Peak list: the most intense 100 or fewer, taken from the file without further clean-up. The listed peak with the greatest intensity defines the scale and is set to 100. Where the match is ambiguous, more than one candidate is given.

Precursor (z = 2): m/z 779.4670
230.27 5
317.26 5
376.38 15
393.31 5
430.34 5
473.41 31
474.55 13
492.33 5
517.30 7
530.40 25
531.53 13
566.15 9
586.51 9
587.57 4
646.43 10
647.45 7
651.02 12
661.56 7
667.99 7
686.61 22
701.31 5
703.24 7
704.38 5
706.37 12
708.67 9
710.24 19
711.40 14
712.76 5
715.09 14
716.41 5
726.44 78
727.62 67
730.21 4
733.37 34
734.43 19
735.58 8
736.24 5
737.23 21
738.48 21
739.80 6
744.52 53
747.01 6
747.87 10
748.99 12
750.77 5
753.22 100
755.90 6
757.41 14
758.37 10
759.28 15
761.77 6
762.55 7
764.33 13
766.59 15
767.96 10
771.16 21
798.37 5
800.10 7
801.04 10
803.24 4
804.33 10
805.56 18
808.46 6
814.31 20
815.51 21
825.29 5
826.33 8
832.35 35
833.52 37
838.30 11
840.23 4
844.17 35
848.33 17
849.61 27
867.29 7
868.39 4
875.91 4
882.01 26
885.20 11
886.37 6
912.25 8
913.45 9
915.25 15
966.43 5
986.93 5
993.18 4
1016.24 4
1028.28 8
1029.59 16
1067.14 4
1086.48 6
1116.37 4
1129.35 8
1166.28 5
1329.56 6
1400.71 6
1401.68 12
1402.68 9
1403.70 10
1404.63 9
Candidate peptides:
* (tmt)-SISESVPVGPK(tmt) [near certain]
PTMs: a TMT 6/10/11-plex tag on the N-terminus and a TMT 6/10/11-plex tag on K11 | Elemental formula: C64[13C]8H122N14[15N]2O21 | Calculated monoisotopic mass: 1556.9180 Da | Precursor error: +1.0 ppm | Bond coverage: 9 of 10 | Specificity: one end was not made by the enzyme | Order not shown by the fragments: P7-V8
Labelled peaks: 317.26 b1, 376.38 y1, 430.34 b2, 473.41 y2, 474.55 y2 iso1, 517.30 b3, 530.40 y3, 646.43 b4, 726.44 y5, 733.37 b5, 734.43 b5 iso1, 808.46 y6-NH3, 814.31 b6-H2O, 832.35 b6

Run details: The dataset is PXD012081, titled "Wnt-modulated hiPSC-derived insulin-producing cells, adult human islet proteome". The sample was prepared from Homo sapiens. The peptides result from digestion with trypsin. Spectra from Orbitrap Fusion, fragmentation method CID. Fragments were measured at unit resolution, so match them within 0.5 m/z.